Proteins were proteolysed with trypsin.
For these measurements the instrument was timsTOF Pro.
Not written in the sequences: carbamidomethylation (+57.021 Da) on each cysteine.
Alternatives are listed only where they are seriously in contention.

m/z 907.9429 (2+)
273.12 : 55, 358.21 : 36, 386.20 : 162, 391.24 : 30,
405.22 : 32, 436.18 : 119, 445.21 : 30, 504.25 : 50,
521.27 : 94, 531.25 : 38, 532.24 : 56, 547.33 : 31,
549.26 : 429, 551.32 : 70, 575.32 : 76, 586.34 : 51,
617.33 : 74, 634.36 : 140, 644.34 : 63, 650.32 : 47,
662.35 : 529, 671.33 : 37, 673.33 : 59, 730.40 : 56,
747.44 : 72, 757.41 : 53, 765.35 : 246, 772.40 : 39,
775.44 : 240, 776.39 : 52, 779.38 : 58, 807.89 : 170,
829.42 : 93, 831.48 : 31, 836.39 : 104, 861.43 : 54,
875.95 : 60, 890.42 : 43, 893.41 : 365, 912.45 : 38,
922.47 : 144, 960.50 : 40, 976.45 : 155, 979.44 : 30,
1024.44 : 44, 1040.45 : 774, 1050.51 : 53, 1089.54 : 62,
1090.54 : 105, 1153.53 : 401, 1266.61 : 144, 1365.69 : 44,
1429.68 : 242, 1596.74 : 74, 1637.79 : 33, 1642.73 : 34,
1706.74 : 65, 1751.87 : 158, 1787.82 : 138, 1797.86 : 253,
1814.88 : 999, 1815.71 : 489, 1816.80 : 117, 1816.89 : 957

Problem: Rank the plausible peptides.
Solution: {"ISGQYLIM(ox)GADSM(ox)QIR": "99%"}

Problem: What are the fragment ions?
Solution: precursor = 1814.88 | y9 = 1040.45 | b6 = 662.35 | b5 = 549.26 | y10 = 1153.53 | y8 = 893.41 | y6 = 765.35 | y12 = 1429.68 | b7 = 775.44 | y14^2 = 807.89 | b4 = 386.20 | y9-CH4SO = 976.45 | y11 = 1266.61 | b8 = 922.47 | a6 = 634.36 | int(SGQY) = 436.18 | y7 = 836.39 | a5 = 521.27 | y8-CH4SO = 829.42 | y14-H2O = 1596.74 | a7 = 747.44 | b6-H2O = 644.34 | y10-CH4SO = 1089.54 | y13^2 = 779.38 | b5-NH3 = 532.24 | int(SGQ) = 273.12 | b10 = 1050.51 | y5 = 650.32 | y7-CH4SO = 772.40 | b5-H2O = 531.25 | a4 = 358.21 | y15-CH4SO = 1637.79

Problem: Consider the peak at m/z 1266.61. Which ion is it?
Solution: The ion y11 accounts for m/z 1266.61: the last 11 residues (LIMGADSMQIR), charge 1+.

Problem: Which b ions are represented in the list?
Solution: b4, b5, b6, b7, b8 and b10.

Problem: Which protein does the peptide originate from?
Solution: Complement C5 (C5, A0A674CVF2, Salmo trutta), residues 1628 to 1643.

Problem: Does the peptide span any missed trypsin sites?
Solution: No missed sites.